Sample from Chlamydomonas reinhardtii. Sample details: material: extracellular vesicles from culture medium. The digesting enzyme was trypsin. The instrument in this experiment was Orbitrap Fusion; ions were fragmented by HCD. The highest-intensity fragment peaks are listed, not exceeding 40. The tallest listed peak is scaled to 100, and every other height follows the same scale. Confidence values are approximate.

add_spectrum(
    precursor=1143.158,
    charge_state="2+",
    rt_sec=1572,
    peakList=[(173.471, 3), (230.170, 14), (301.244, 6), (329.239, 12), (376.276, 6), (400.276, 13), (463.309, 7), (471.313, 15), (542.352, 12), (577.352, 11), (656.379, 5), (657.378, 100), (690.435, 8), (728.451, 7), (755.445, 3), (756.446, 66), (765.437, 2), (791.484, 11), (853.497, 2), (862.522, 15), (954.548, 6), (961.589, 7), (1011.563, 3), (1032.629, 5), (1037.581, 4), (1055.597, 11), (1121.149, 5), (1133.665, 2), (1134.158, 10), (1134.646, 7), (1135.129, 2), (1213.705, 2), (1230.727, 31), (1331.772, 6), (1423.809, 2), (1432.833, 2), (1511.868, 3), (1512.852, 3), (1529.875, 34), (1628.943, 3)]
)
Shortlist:
1. [+229.1629]-VAAADVPTTPTAVATLNSK[+229.1629] (confident)
Modified residues: a TMT 6/10/11-plex tag on the N-terminus and a TMT 6/10/11-plex tag on K19
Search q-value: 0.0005
Source protein: FAS1 domain-containing protein (CHLRE_12g492600v5, A8JDR9)
Residues: 245-263
Species: Chlamydomonas reinhardtii
Fragment assignments: 230.170 (cleaved tag) | 301.244 (a1) | 329.239 (b1) | 376.276 (y1) | 400.276 (b2) | 463.309 (y2) | 471.313 (b3) | 542.352 (b4) | 577.352 (y3) | 657.378 (b5) | 690.435 (y4) | 728.451 (a6) | 756.446 (b6) | 765.437 (y13^2+) | 791.484 (y5) | 853.497 (b7) | 862.522 (y6) | 954.548 (b8) | 961.589 (y7) | 1032.629 (y8) | 1037.581 (b9-H2O) | 1055.597 (b9) | 1133.665 (y9) | 1134.158 (prec-H2O^2+) | 1134.646 (prec-NH3^2+) | 1213.705 (y10-NH3) | 1230.727 (y10) | 1331.772 (y11) | 1423.809 (b13) | 1432.833 (y12) | 1511.868 (y13-H2O) | 1512.852 (y13-NH3) | 1529.875 (y13) | 1628.943 (y14)